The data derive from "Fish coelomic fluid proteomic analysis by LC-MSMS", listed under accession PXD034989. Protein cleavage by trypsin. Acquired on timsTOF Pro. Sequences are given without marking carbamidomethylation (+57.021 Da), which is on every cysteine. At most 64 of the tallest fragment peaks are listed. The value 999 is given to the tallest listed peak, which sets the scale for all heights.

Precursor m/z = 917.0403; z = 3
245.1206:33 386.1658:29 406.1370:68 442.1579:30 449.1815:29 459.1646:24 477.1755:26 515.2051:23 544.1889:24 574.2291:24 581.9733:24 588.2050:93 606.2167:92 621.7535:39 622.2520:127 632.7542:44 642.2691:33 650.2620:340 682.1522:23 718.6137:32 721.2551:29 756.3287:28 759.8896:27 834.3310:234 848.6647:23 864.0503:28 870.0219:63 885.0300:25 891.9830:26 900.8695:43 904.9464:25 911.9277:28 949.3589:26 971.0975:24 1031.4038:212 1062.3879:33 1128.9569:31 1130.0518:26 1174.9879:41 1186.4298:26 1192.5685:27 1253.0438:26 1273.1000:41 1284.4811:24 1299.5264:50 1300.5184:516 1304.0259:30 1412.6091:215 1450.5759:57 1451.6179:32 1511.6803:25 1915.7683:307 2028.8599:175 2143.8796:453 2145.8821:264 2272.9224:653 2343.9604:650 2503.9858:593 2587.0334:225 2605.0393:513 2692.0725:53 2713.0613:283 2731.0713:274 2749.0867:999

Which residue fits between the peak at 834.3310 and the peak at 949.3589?
The peaks are 115.0279 apart, matching aspartate (D) with residue mass 115.0269.

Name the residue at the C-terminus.
K, lysine.

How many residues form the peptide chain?
Its length is 25 residues.

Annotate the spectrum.
y9 1031.4038 | y11(2+) 621.7535 | y12 1299.5264 | y12(2+) 650.2620 | y13 1412.6091 | y14 1511.6803 | y14(2+) 756.3287 | y16(2+) 900.8695 | y17 1915.7683 | y18 2028.8599 | y19 2143.8796 | y20 2272.9224 | y21 2343.9604 | y22 2503.9858 | y23 2605.0393 | y24 2692.0725 | b4 406.1370 | b5 477.1755 | b6 606.2167 | b8 834.3310 | b9 949.3589 | b13 1450.5759 | y23-H2O 2587.0334 | b5-H2O 459.1646 | b6-H2O 588.2050 | a5 449.1815 | p 2749.0867

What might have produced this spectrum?
GSTCAEDIDECVIGPNPCEHGGSCK, probability 99%

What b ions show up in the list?
b4, b5, b6, b8, b9 and b13.

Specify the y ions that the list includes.
y9, y11, y12, y13, y14, y16, y17, y18, y19, y20, y21, y22, y23 and y24.

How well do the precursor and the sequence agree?
The error is +3.9 ppm, given a calculated m/z of 917.0367.

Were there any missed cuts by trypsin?
None present.